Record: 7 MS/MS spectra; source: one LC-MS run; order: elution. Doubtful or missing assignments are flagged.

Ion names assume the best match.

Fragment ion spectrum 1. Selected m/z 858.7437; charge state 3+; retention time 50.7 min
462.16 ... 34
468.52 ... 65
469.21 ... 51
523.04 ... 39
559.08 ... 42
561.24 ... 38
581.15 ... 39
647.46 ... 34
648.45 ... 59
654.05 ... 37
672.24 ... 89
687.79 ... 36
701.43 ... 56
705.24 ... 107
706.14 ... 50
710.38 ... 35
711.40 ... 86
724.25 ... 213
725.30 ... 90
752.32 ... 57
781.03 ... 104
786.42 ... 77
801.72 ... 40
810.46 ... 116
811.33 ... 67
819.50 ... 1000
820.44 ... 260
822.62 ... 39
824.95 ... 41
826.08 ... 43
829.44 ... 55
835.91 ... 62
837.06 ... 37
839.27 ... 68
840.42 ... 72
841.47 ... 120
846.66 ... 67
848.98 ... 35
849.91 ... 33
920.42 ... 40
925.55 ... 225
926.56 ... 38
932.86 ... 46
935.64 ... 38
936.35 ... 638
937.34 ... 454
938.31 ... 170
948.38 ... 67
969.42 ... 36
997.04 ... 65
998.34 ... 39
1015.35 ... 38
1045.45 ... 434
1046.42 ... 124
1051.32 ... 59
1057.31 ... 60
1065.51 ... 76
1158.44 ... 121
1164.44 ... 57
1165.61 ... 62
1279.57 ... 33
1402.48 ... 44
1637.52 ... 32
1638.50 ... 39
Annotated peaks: 462.16 [y4], 561.24 [y5 +V], 724.25 [y6 +Y], 839.27 [y7 +N[Deamidated]], 936.35 [y8 +P], 1051.32 [y9 +D], 1164.44 [y10 +L], 1279.57 [y11 +D], 997.04 [y18^2+], 581.15 [b5], 705.24 [b13^2+], 1637.52 [b15 +LD], 819.50 [b15^2+], 925.55 [b17^2+ +PN[Deamidated]], 810.46 [b15-H2O^2+ or y15-NH3^2+], 725.30 [y6 M+1], 1638.50 [b15 M+1]
Proposed sequence: TDLNHENLKGGDDLDPN[Deamidated]YVLSSR selected as M+1 - 90%

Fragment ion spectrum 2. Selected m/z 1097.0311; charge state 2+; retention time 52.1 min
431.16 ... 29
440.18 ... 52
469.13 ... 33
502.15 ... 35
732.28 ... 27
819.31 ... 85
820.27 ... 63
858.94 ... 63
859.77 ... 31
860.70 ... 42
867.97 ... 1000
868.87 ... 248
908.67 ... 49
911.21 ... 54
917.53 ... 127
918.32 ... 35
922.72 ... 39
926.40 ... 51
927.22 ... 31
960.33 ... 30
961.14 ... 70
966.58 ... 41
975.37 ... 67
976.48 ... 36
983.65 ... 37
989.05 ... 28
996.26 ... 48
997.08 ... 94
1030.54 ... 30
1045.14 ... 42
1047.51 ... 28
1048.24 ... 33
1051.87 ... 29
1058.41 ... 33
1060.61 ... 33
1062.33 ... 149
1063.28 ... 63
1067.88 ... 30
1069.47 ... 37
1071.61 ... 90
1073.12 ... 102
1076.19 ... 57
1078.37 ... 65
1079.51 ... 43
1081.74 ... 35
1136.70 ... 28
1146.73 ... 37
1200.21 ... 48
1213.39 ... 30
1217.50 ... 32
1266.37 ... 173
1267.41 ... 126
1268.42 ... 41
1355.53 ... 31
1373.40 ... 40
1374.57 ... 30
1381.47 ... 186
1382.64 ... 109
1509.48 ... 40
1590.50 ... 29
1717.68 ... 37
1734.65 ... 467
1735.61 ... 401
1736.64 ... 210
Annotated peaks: 431.16 [y4], 502.15 [y5 +A], 732.28 [y7 +ET], 819.31 [y8 +S], 918.32 [y9 +V], 975.37 [y10 +G], 1062.33 [y11 +S], 1266.37 [y13 +GF], 1381.47 [y14 +N[Deamidated]], 1509.48 [y15 +Q], 1734.65 [y17 +PQ], 867.97 [y17^2+], 917.53 [y18^2+ +V], 926.40 [b9], 1217.50 [b12 +GFS], 1373.40 [b14 +GV], 1717.68 [y17-NH3], 440.18 [b5-H2O], 1355.53 [b14-H2O], 927.22 [b9 M+1], 976.48 [y10 M+1], 1063.28 [y11 M+1], 1267.41 [y13 M+1], 1374.57 [b14 M+1], 1382.64 [y14 M+1], 1735.61 [y17 M+1]
Proposed sequence: SLASVPQQN[Deamidated]GFSGVSETAGAQR selected as M+1 - 90%

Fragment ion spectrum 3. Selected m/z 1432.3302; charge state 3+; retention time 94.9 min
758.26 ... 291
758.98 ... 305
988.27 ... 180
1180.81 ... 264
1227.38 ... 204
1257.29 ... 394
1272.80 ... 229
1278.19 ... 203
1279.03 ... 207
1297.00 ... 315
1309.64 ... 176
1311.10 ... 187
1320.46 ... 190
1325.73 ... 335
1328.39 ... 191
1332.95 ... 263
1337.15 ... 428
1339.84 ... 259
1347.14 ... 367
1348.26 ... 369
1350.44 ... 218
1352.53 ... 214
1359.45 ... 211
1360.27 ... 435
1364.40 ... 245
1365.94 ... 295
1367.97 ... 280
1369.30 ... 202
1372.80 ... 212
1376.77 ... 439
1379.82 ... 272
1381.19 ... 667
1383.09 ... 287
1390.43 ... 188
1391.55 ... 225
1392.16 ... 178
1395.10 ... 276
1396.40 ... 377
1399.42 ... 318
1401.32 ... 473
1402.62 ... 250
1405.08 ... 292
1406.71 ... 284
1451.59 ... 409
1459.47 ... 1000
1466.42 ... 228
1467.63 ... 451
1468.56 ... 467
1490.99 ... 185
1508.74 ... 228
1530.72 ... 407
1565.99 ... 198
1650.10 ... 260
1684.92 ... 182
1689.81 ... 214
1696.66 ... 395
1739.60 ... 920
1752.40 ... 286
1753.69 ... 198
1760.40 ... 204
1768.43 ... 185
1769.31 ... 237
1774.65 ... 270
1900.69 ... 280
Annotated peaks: 758.26 [y7], 1257.29 [y12], 1467.63 [y14 +PL], 1753.69 [y17 +QGT], 1900.69 [y18 +F], 1279.03 [y24^2+], 1337.15 [y25^2+ +D], 1565.99 [y29^2+], 1739.60 [y32^2+ +SMQ], 1774.65 [y33^2+ +A], 1278.19 [b11], 1364.40 [b24^2+], 1769.31 [b32^2+], 1352.53 [y13-H2O], 1359.45 [b12-H2O], 1760.40 [b32-H2O^2+], 1459.47 [y27^2+ or b13-NH3], 1468.56 [y14 M+1]
Proposed sequence: EMQENDASMQNVVFDYLHATAFQGTPLAQ[Deamidated]AVEGPSENVR - 60%; alternatively EMQENDASMQNVVFDYLHATAFQGTPLAQAVEGPSEN[Deamidated]VR - 10%
The doubt is over which residue is modified.

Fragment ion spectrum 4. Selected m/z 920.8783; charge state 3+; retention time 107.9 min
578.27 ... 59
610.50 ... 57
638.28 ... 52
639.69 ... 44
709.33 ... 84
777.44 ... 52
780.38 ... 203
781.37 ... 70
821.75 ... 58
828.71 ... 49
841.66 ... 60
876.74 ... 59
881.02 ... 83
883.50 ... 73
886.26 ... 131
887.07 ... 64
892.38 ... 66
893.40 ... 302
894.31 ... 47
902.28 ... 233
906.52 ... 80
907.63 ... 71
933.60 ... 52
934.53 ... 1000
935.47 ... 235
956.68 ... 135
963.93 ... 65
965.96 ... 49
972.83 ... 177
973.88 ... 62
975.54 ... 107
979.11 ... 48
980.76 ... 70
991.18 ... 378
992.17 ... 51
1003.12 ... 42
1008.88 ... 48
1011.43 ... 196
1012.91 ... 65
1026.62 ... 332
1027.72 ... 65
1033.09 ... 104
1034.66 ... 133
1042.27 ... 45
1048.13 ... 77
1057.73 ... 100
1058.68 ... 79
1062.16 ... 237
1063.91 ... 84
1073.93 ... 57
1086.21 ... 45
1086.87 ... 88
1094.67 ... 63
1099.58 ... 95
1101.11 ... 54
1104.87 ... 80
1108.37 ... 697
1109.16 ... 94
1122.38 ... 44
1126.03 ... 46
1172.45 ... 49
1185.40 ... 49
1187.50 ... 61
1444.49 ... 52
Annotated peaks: 934.53 [y18^2+], 991.18 [y19^2+ +I], 1026.62 [y20^2+ +A], 1062.16 [y21^2+ +A], 638.28 [b7], 709.33 [b8 +A], 780.38 [b9 +A], 893.40 [b10 +I], 886.26 [b19^2+ or y17^2+], 781.37 [b9 M+1], 894.31 [b10 M+1]
Proposed sequence: IAVALAVAAIPEGLPAVITTCLALGTRR - 60%

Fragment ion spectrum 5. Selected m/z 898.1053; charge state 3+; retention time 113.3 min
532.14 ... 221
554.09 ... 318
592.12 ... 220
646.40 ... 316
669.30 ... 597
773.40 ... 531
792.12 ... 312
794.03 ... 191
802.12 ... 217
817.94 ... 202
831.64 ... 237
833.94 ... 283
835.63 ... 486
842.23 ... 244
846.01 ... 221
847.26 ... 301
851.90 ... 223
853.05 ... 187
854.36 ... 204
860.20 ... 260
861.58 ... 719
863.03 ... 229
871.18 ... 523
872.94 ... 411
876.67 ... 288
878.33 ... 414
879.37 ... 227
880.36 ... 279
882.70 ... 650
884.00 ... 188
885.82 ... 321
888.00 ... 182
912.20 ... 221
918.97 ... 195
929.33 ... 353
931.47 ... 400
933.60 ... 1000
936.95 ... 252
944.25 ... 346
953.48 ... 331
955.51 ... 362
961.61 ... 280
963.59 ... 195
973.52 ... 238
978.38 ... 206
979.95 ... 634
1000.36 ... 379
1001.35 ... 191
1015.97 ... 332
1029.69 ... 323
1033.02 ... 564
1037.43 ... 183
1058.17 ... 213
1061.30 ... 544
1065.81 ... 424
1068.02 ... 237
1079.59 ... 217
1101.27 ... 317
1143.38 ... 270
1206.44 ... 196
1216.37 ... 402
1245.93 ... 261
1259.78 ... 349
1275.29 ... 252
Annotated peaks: 554.09 [y4], 669.30 [y5 +D], 929.33 [y7 +FI], 1000.36 [y8 +A], 851.90 [y15^2+], 944.25 [y17^2+ +NA], 592.12 [b5], 955.51 [b18^2+], 1143.38 [b21^2+ +IDF], 773.40 [b15-H2O^2+], 872.94 [b17-H2O^2+], 1216.37 [b12 or y22^2+], 1001.35 [y8 M+1]
Proposed sequence: IM[Oxidation]TMVDPNAAGVVTFQAFIDFMTR selected as M+1 - 55%

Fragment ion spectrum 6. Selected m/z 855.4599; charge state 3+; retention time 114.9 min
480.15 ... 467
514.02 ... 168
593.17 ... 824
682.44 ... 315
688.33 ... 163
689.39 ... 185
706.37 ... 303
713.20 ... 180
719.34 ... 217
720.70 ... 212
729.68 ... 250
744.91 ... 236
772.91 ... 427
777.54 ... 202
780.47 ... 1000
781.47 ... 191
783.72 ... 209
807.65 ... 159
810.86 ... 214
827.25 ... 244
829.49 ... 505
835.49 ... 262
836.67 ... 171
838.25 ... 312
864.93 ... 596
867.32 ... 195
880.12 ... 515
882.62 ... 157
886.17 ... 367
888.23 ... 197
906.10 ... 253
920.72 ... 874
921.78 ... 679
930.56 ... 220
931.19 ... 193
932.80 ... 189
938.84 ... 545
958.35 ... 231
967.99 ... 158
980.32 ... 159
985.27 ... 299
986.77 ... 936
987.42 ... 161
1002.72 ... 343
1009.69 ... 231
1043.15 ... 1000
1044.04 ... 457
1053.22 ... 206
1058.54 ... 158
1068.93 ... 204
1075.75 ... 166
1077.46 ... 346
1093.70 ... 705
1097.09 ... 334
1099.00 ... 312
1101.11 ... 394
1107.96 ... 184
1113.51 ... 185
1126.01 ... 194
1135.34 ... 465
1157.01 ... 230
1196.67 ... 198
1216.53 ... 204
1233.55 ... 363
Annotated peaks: 480.15 [y4], 593.17 [y5 +L], 706.37 [y6 +L], 1233.55 [y24^2+], 744.91 [b15^2+], 780.47 [b16^2+ +A], 986.77 [b20^2+], 1043.15 [b21^2+ +L], 1093.70 [b22^2+ +T], 689.39 [y6-NH3], 1058.54 [y10-H2O], 688.33 [b14^2+ or y6-H2O]
Proposed sequence: VGYTPGVLTDATAELAVSLLLTTCR - 90%

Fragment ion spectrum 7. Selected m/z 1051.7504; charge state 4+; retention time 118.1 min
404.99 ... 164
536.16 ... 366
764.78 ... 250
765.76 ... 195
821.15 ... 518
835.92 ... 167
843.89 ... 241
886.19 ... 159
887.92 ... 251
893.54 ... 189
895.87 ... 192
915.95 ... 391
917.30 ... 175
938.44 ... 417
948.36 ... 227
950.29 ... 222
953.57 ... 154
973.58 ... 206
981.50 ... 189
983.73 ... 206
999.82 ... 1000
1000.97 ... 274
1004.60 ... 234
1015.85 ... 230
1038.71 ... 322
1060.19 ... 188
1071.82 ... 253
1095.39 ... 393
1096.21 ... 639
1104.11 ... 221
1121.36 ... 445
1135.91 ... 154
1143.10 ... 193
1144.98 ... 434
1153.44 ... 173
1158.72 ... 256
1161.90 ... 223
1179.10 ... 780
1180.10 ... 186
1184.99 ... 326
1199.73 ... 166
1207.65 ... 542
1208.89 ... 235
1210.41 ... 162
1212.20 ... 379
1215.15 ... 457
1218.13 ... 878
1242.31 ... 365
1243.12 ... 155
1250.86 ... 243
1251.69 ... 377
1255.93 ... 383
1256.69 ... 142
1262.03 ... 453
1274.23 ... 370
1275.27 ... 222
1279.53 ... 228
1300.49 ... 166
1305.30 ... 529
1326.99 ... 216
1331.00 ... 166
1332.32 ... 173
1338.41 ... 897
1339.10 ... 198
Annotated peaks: none
Proposed sequence: no confident match

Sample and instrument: Protease: trypsin. The spectra were recorded with CID fragmentation. Expect fragment mass errors of up to 0.5 m/z.